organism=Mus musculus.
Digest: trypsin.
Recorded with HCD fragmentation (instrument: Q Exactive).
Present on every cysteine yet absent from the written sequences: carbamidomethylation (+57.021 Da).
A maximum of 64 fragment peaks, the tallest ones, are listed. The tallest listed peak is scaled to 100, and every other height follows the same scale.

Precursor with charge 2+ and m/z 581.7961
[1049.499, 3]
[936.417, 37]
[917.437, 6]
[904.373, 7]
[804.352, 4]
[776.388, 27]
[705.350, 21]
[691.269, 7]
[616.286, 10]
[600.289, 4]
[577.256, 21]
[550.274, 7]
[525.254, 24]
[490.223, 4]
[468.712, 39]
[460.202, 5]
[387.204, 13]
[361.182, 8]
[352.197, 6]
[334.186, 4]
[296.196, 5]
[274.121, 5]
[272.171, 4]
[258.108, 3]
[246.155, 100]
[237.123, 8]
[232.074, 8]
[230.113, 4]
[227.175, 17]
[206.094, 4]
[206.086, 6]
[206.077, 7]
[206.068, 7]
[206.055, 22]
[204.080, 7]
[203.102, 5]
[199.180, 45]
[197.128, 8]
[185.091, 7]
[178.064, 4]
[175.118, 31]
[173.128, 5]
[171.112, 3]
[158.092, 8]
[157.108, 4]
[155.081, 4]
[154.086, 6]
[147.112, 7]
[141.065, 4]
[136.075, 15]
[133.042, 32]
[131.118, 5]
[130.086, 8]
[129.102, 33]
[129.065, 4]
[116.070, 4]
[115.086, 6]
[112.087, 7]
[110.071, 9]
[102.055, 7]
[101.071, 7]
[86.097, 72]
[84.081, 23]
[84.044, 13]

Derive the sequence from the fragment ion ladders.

The precursor is at m/z 581.7961, its charge is 2+, and its neutral mass is 1161.578 Da.

y series | from C-terminus | start H2O + H+ (19.018):
y1 175.118: +156.100 = R
y2 246.155: +71.037 = A
y3 361.182: +115.027 = perhaps D
y4 490.223: +129.041 = E
y5 577.256: +87.033 = S
y6 705.350: +128.094 = K
y7 776.388: +71.038 = A
y8 936.417: +160.029 = C(+57.02)
y9 1049.499: +113.082 = L/I
MH+ minus the last y ion: 113.09 = L/I

b-ion series, N-terminus onward, starting at 1.007 (a proton):
b2 227.175: +226.168 = perhaps L/I + L/I
b3 387.204: +160.029 = C(+57.02)
b 917.437: +530.233 = residues not identified by this step
Interval from the last b ion to the full peptide (MH+ less H2O): 227.14 = a gap, perhaps A + R, or L/I + N, or Q + V

Reading, N- to C-terminus: LLCAKSE<115.027>AR (unresolved stretches are given as masses). Read L as L or I.

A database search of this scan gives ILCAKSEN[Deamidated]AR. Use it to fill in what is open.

Gap 115.027 -> N[Deamidated] (115.027)
The whole peptide comes to 1161.581 Da, against 1161.578 measured.

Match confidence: confident, 99%
Peak labels: 175.12 [y1], 246.16 [y2], 361.18 [y3], 490.22 [y4], 577.26 [y5], 705.35 [y6], 776.39 [y7], 936.42 [y8], 468.71 [y8^2+], 1049.50 [y9], 525.25 [y9^2+], 227.18 [b2], 387.20 [b3], 917.44 [b8], 157.11 [y1-H2O], 158.09 [y1-NH3], 460.20 [y8-NH3^2+], 199.18 [a2], 204.08 [int CA-CO], 232.07 [int CA], 274.12 [int LC], 84.04 [imm(E-H2O)], 84.08 [imm(K-NH3)], 86.10 [imm(L/I)], 102.06 [imm(E)], 112.09 [imm(R-NH3)], 133.04 [imm(C(cam))]